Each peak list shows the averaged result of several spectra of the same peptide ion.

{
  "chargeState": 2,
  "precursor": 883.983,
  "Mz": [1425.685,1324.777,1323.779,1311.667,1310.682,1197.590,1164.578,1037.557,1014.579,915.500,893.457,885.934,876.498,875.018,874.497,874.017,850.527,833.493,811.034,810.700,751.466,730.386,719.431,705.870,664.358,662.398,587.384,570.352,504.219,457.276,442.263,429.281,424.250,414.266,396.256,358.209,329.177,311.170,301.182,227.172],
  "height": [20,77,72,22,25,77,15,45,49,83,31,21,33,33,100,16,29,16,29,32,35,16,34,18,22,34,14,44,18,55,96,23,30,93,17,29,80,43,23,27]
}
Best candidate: ILMVIC(cam)YPISYPIGK (prob. 99%)
Matched intensity: 41%
Stretches of unproven order: P8-I9, S10-Y11, P12-K15
Peak annotations: 227.172 (b2), 358.209 (b3), 396.256 (y4-18), 414.266 (y4), 429.281 (a4), 457.276 (b4), 504.219 (MVIC(cam) internal), 570.352 (b5), 664.358 (y6), 730.386 (b6), 874.497 (y8), 893.457 (b7), 1037.557 (y9), 1197.590 (y10), 1310.682 (y11), 1311.667 (y11 M+1)

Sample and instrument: The biological material was derived from Zea mays. These are CID spectra.